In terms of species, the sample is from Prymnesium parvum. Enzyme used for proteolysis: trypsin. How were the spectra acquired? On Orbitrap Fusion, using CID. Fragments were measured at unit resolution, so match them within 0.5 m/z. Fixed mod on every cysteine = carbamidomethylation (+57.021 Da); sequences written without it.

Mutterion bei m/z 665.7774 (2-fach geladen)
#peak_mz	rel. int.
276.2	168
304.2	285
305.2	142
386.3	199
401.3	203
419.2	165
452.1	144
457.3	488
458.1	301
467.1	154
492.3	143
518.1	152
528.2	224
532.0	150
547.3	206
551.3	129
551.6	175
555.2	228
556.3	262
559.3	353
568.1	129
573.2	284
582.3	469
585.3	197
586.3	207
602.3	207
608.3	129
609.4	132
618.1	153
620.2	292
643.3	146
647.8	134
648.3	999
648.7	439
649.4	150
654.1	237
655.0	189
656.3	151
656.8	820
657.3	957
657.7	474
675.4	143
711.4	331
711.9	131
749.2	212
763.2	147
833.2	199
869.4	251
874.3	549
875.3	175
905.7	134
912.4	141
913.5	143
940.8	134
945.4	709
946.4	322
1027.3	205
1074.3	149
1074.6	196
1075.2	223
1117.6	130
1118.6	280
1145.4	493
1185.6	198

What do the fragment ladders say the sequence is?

The precursor's neutral mass is 1329.540 Da, given m/z 665.7774 and charge 2+.

y series (read from the C-terminus; start 19.018, water plus a proton):
y2 304.2: +285.2 = perhaps E + R, or V + W (order unknown)
y3 419.2: +115.0 = D
y4 582.3: +163.1 = Y
y5 711.4: +129.1 = E
y6 874.3: +162.9 = Y
y7 945.4: +71.1 = A
y8 1074.6: +129.2 = E
y9 1145.4: +70.8 = A
End of the y ladder to MH+: 185.1 = perhaps A + N, or G + K/Q (order unknown)

b ladder, starting at 1.007 for a proton, read from the N-terminus:
b 386.3: +385.3 = a stretch that the mass alone does not identify
b 457.3: +71.0 = A
b 620.2: +162.9 = Y
b 749.2: +129.0 = E
b 912.4: +163.2 = Y
b 1027.3: +114.9 = D
Difference between MH+ less water and the last b ion: 285.2 = perhaps E + R, or V + W (order unknown)

These steps get as far as (185.1 Da)AEAYEYD(285.2 Da), leaving the gaps open.

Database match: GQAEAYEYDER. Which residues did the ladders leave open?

GQ accounts for the 185.1 gap (calc. 185.080).
ER accounts for the 285.2 gap (calc. 285.144).
Its calculated mass is 1329.547 Da, and the precursor gives 1329.540.

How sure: 0.99
Peaks accounted for: y2 = 304.2, b4 = 386.3, y3-H2O = 401.3, y3 = 419.2, b5 = 457.3, y9^2 = 573.2, y4 = 582.3, b6-H2O = 602.3, b6 = 620.2, precursor-H2O^2 = 657.3, y5 = 711.4, b7 = 749.2, y6 = 874.3, y6 iso1 = 875.3, b8 = 912.4, y7 = 945.4, y7 iso1 = 946.4, b9 = 1027.3, y8 = 1074.6, y9 = 1145.4